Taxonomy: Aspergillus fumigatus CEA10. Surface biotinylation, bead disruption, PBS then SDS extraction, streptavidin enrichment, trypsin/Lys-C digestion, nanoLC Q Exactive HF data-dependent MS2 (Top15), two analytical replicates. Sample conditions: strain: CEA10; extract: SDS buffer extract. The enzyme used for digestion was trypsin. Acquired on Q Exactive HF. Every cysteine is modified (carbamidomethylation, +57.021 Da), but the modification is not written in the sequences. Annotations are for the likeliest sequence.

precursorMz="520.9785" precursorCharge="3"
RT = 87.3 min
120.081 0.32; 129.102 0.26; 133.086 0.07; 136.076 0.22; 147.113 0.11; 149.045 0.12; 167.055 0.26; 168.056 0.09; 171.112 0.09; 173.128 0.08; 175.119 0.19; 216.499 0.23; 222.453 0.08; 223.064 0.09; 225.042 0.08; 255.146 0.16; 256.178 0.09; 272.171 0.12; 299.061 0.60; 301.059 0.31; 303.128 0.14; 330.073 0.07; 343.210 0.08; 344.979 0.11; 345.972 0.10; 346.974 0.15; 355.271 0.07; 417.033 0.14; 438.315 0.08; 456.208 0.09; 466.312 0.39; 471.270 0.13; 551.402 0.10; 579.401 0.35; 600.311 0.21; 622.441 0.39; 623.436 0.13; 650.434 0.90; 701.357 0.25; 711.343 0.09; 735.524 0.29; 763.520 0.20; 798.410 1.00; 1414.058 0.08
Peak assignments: y1+ = 175.119, y2+ = 272.171, y3+ = 343.210, y4+ = 471.270, y5+ = 600.311, y6+ = 701.357, y7+ = 798.410, b2+ = 256.178, b4+ = 466.312, b5+ = 579.401, b6+ = 650.434, b7+ = 763.520, y2-NH3+ = 255.146, b2-NH3++ = 120.081, a5+ = 551.402, a6+ = 622.441, a7+ = 735.524, int PTEQ = 456.208
Peptide: RVPLIAIPTEQAPR (99%)
Mods: none
Formula: C70H121N21O19
Calculated mass: 1559.9148 Da
Precursor error: -0.7 ppm
Cleavages seen: 11 of 13